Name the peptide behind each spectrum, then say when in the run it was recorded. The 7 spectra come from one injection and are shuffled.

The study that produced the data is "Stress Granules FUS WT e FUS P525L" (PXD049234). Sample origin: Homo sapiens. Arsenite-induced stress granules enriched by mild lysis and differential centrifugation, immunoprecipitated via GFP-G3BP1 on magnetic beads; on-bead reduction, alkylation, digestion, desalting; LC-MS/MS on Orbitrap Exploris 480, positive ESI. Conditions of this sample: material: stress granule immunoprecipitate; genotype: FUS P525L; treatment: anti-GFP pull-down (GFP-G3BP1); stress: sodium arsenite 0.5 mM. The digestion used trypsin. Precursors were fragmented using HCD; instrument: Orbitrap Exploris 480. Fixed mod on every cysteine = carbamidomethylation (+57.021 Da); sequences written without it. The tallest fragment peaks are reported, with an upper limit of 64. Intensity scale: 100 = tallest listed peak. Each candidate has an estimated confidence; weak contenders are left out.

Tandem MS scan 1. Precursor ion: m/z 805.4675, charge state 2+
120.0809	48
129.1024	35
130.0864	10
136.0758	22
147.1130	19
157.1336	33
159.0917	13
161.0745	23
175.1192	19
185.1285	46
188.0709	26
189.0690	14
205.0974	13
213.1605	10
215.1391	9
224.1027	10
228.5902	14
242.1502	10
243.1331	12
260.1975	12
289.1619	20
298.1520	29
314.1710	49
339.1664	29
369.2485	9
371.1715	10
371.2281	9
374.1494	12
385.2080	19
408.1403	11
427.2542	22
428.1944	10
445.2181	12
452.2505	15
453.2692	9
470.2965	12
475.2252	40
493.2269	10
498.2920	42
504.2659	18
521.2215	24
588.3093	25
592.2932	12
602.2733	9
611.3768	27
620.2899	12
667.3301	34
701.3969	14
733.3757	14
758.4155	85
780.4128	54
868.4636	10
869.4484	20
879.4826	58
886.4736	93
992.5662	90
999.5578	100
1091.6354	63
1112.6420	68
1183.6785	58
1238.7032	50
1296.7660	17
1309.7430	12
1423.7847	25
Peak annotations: 175.1192 y1+ +R, 289.1619 y2+ +N, 475.2252 y4+ +GE, 588.3093 y5+ +L, 701.3969 y6+ +L, 758.4155 y7+ +G, 886.4736 y8+ +Q, 999.5578 y9+ +L, 1112.6420 y10+ +L, 1183.6785 y11+ +A, 1296.7660 y12+ +L, 185.1285 b2+ +AL, 314.1710 b3+ +E, 427.2542 b4+ +L, 498.2920 b5+ +A, 611.3768 b6+ +L, 868.4636 y8-H2O+, 869.4484 y8-NH3+, 157.1336 a2+, 470.2965 a5+, 215.1391 internal-LE-CO, 242.1502 internal-LQ, 243.1331 internal-LE
Potential peptides:
1. ALELALLQGLLGENR: confident, 99%
Likely also present: GMGGAFVLVLYDEIK, 2+, precursor 806.43. Ions: 147.1130 y1+, 189.0690 b2+, 260.1975 y2+, 374.1494 b5+, 504.2659 y4+, 521.2215 b6+, 620.2899 b7+, 667.3301 y5+, 780.4128 y6+, 879.4826 y7+, 992.5662 y8+, 1091.6354 y9+, 1238.7032 y10+, 1309.7430 y11+, 1423.7847 y13+
tR = 43.4 min

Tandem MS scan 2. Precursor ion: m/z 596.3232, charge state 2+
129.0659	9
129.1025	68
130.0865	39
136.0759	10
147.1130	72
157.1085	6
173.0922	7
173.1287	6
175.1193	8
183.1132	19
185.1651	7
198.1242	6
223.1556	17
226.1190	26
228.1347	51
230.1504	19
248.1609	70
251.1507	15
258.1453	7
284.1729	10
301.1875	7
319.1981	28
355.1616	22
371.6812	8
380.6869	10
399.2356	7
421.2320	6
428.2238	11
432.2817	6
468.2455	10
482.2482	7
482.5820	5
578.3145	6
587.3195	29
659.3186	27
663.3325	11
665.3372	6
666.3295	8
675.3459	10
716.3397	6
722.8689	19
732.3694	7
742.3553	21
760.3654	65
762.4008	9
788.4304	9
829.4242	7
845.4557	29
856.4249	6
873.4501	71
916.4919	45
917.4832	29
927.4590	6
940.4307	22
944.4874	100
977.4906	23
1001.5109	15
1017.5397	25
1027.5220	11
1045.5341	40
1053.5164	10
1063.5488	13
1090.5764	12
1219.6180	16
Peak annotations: 147.1130 y1+ +K, 248.1609 y2+ +T, 319.1981 y3+ +A, 432.2817 y4+ +L, 399.2356 b3+ +RLE, 659.3186 b5+ +ME, 760.3654 b6+ +T, 380.6869 b6++, 873.4501 b7+ +L, 944.4874 b8+ +A, 1045.5341 b9+ +T, 129.1025 y1-H2O+, 130.0865 y1-NH3+, 230.1504 y2-H2O+, 301.1875 y3-H2O+, 742.3553 b6-H2O+, 371.6812 b6-H2O++, 856.4249 b7-NH3+, 428.2238 b7-H2O++, 927.4590 b8-NH3+, 1027.5220 b9-H2O+, 732.3694 a6+, 845.4557 a7+, 916.4919 a8+, 1017.5397 a9+, 587.3195 prec-H2O++, 173.0922 internal-AT
Potential peptides:
1. RLEMETLATK: confident, 99%
tR = 20.9 min

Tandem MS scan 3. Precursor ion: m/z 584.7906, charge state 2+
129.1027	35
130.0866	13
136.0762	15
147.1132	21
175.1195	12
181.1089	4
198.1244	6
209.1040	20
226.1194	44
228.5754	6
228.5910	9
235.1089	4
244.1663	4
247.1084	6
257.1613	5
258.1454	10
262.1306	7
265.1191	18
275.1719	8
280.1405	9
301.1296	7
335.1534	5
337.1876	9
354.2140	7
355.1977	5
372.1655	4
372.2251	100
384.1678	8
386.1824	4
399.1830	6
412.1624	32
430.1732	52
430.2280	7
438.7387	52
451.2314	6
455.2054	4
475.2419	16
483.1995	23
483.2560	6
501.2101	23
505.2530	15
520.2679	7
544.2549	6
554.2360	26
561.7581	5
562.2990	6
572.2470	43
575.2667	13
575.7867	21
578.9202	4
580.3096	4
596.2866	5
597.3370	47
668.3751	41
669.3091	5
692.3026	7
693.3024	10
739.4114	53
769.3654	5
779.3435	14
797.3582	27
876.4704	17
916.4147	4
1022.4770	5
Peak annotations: 147.1132 y1+ +K, 275.1719 y2+ +Q, 372.2251 y3+ +P, 597.3370 y5+ +PQ, 668.3751 y6+ +A, 739.4114 y7+ +A, 876.4704 y8+ +H, 438.7387 y8++, 520.2679 y9++ +Y, 430.1732 b3+ +EYH, 501.2101 b4+ +A, 572.2470 b5+ +A, 335.1534 b6++ +P, 797.3582 b7+ +Q, 399.1830 b7++, 1022.4770 b9+ +PQ, 129.1027 y1-H2O+, 130.0866 y1-NH3+, 257.1613 y2-H2O+, 258.1454 y2-NH3+, 354.2140 y3-H2O+, 355.1977 y3-NH3+, 483.2560 y4-NH3+, 580.3096 y5-NH3+, 430.2280 y8-NH3++, 412.1624 b3-H2O+, 483.1995 b4-H2O+, 554.2360 b5-H2O+, 779.3435 b7-H2O+, 265.1191 a2+, 544.2549 a5+, 769.3654 a7+, 575.7867 prec-H2O++, 181.1089 internal-HA-CO, 198.1244 internal-PQ-CO, 209.1040 internal-HA, 226.1194 internal-PQ, 280.1405 internal-HAA, 301.1296 internal-YH, 372.1655 internal-YHA, 451.2314 internal-PQPQ, 136.0762 immonium Y
Potential peptides:
1. EYHAAPQPQK: confident, 99%
tR = 13.4 min

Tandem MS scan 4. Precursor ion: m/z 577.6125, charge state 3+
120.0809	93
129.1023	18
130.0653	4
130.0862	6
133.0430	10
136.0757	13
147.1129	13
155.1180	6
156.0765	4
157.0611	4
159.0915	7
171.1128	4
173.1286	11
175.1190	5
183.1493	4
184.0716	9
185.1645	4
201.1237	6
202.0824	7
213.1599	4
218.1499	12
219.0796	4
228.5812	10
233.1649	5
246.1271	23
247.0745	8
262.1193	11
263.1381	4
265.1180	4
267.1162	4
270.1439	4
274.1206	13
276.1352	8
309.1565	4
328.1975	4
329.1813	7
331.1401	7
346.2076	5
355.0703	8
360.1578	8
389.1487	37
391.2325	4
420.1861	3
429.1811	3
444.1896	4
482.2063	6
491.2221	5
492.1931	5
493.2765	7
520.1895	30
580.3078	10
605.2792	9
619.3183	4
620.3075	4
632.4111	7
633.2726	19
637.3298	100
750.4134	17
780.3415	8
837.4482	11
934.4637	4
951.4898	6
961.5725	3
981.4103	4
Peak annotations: 147.1129 y1+ +K, 218.1499 y2+ +A, 346.2076 y3+ +Q, 493.2765 y4+ +F, 580.3078 y5+ +S, 637.3298 y6+ +G, 750.4134 y7+ +I, 837.4482 y8+ +S, 951.4898 y9+ +N, 274.1206 b2+ +CL, 389.1487 b3+ +D, 520.1895 b4+ +M, 633.2726 b5+ +I, 780.3415 b6+ +F, 981.4103 b8+ +NS, 129.1023 y1-H2O+, 130.0862 y1-NH3+, 201.1237 y2-NH3+, 328.1975 y3-H2O+, 329.1813 y3-NH3+, 619.3183 y6-H2O+, 620.3075 y6-NH3+, 934.4637 y9-NH3+, 133.0430 a1+, 246.1271 a2+, 492.1931 a4+, 605.2792 a5+, 171.1128 internal-IG, 184.0716 internal-NS-H2O, 202.0824 internal-NS, 219.0796 internal-DM-CO, 247.0745 internal-DM, 262.1193 internal-FN, 276.1352 internal-FQ, 360.1578 internal-LDM, 420.1861 internal-GSFQ, 120.0809 immonium F
Potential peptides:
1. CLDMIFNSIGSFQAK: confident, 99%
tR = 39.5 min

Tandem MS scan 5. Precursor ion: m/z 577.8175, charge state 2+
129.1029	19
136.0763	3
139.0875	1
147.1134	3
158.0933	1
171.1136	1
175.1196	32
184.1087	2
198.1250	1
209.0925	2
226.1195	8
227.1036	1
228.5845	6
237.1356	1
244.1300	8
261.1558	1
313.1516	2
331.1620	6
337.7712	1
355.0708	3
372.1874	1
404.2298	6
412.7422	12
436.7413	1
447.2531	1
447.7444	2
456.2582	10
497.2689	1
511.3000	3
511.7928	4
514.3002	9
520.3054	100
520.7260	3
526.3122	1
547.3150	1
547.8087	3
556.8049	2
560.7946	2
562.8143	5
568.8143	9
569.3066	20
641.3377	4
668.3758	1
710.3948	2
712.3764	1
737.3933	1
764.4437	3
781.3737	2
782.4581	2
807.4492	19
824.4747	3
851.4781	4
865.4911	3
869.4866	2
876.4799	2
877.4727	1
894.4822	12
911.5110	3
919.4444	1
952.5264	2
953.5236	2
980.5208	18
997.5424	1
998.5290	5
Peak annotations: 175.1196 y1+ +R, 514.3002 y4+ +PLE, 824.4747 y7+ +PGR, 412.7422 y7++, 911.5110 y8+ +S, 456.2582 y8++, 520.3054 y9++ +K, 244.1300 b2+ +DK, 331.1620 b3+ +S, 641.3377 b6+ +PGR, 851.4781 b8+ +PL, 980.5208 b9+ +E, 158.0933 y1-NH3+, 497.2689 y4-NH3+, 710.3948 y6-NH3+, 807.4492 y7-NH3+, 404.2298 y7-NH3++, 894.4822 y8-NH3+, 447.2531 y8-H2O++, 447.7444 y8-NH3++, 511.3000 y9-H2O++, 511.7928 y9-NH3++, 226.1195 b2-H2O+, 227.1036 b2-NH3+, 313.1516 b3-H2O+, 952.5264 a9+, 568.8143 prec-H2O++, 569.3066 prec-NH3++, 953.5236 a9+ iso1
Potential peptides:
1. DKSPGRPLER: confident, 99%
tR = 13.6 min

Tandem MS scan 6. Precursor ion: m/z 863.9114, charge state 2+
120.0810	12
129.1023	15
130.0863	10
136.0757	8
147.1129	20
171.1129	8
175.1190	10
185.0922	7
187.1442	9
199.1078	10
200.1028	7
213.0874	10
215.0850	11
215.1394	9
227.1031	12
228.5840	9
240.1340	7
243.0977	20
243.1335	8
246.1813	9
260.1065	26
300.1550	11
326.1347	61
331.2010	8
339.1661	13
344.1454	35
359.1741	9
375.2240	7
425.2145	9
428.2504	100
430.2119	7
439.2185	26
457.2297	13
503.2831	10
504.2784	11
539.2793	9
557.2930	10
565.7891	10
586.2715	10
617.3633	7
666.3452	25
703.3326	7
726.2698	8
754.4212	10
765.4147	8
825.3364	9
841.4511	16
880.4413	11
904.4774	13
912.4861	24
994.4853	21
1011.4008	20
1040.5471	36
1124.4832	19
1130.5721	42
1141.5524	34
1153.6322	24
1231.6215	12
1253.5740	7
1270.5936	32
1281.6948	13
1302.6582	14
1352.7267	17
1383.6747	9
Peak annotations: 147.1129 y1+ +K, 246.1813 y2+ +V, 375.2240 y3+ +E, 503.2831 y4+ +Q, 666.3452 y5+ +Y, 765.4147 y6+ +V, 880.4413 y7+ +D, 994.4853 y8+ +N, 1141.5524 y9+ +F, 1270.5936 y10+ +E, 1383.6747 y11+ +L, 243.0977 b2+ +[+42.0106]-AE, 344.1454 b3+ +T, 457.2297 b4+ +L, 586.2715 b5+ +E, 129.1023 y1-H2O+, 130.0863 y1-NH3+, 1253.5740 y10-NH3+, 326.1347 b3-H2O+, 439.2185 b4-H2O+, 120.0810 immonium F, 136.0757 immonium Y
Potential peptides:
1. [+42.0106]-AETLEFNDVYQEVK: confident, 99%
Likely also present: SNHEEEVADLLAQIQASHITVER, 3+, precursor 863.77. Ions: 175.1190 y1+, 504.2784 y4+, 617.3633 y5+, 726.2698 b6+, 754.4212 y6+, 825.3364 b7+, 841.4511 y7+, 912.4861 y8+, 1011.4008 b9+, 1040.5471 y9+, 1124.4832 b10+, 1153.6322 y10+, 1281.6948 y11+, 1352.7267 y12+
tR = 37.8 min

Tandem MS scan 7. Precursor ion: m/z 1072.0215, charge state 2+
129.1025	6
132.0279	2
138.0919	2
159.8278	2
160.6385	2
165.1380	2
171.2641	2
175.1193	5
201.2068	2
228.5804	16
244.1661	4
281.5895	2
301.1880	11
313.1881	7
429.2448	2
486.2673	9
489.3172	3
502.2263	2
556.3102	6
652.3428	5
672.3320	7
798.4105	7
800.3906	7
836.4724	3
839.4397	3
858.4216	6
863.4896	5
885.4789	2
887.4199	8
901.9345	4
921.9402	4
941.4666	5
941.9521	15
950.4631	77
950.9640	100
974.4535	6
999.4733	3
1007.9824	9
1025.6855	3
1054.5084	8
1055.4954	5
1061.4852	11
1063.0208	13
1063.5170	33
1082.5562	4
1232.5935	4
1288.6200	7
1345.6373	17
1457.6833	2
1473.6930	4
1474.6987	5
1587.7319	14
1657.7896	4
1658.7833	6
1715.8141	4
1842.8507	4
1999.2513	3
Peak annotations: 244.1661 y2+ +PK, 301.1880 y3+ +G, 429.2448 y4+ +Q, 486.2673 y5+ +G, 672.3320 y7+ +GE, 800.3906 y9+ +GA, 887.4199 y10+ +S, 974.4535 y11+ +S, 1061.4852 y12+ +S, 1288.6200 y15+ +GGL, 1345.6373 y16+ +G, 1473.6930 y17+ +Q, 1587.7319 y18+ +N, 1715.8141 y19+ +K, 858.4216 y19++, 901.9345 y20++ +S, 950.4631 y21++ +P, 1007.9824 y22++ +D, 556.3102 b5+, 798.4105 b7+ +NQ, 1082.5562 b11+, 1657.7896 b18+, 1842.8507 b20+ +GQ, 921.9402 b20++, 129.1025 y1-H2O+, 941.4666 y21-H2O++, 941.9521 y21-NH3++, 999.4733 y22-NH3++, 652.3428 b6-H2O+, 313.1881 a3+, 1063.0208 prec-H2O++, 1063.5170 prec-NH3++, 950.9640 y21++ iso1, 1474.6987 y17+ iso1, 1658.7833 b18+ iso1
Potential peptides:
1. KDPSKNQGGGLSSSGAGEGQGPK: confident, 99%
tR = 13.9 min